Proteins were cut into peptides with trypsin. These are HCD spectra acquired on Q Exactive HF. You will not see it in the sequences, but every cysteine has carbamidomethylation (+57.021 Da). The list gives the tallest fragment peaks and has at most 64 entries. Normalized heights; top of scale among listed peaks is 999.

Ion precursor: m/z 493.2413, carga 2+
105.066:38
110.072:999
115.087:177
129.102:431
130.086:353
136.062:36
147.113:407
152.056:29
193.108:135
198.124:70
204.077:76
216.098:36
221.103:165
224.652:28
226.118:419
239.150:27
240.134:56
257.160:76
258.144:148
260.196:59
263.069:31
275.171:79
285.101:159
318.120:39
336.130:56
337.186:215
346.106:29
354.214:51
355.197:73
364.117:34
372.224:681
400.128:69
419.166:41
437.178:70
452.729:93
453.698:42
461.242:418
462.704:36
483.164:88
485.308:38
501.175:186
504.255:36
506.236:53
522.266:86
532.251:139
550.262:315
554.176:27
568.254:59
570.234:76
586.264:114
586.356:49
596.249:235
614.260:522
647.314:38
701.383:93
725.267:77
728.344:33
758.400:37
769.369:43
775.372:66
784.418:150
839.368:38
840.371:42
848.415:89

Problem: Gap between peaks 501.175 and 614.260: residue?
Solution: The spacing comes out at 113.085. That corresponds to leucine or isoleucine (L/I), residue mass 113.084.

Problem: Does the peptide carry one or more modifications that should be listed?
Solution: Yes. Modification(s): oxidation on M2.

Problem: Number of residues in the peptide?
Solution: Residue count: 8.

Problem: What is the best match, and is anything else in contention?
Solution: HM(+15.99)DTLPQK
Estimated confidence: high
Next best: nothing close

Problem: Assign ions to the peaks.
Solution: 110.07 is immonium H | 129.10 is y1-H2O | 130.09 is y1-NH3 | 147.11 is y1 | 198.12 is int PQ-CO | 221.10 is b2-CH4SO | 226.12 is int PQ | 257.16 is y2-H2O | 258.14 is y2-NH3 | 263.07 is int M(+15.99)D | 275.17 is y2 | 285.10 is b2 | 336.13 is b3-CH4SO | 346.11 is int M(+15.99)DT-H2O | 354.21 is y3-H2O | 355.20 is y3-NH3 | 364.12 is int M(+15.99)DT | 372.22 is y3 | 400.13 is b3 | 437.18 is b4-CH4SO | 461.24 is prec-CH4SO²⁺ | 483.16 is b4-H2O | 485.31 is y4 | 501.18 is b4 | 550.26 is b5-CH4SO | 586.26 is a5 | 586.36 is y5 | 596.25 is b5-H2O | 614.26 is b5 | 647.31 is b6-CH4SO | 701.38 is y6 | 775.37 is b7-CH4SO | 784.42 is y7-CH4SO | 839.37 is b7 | 848.42 is y7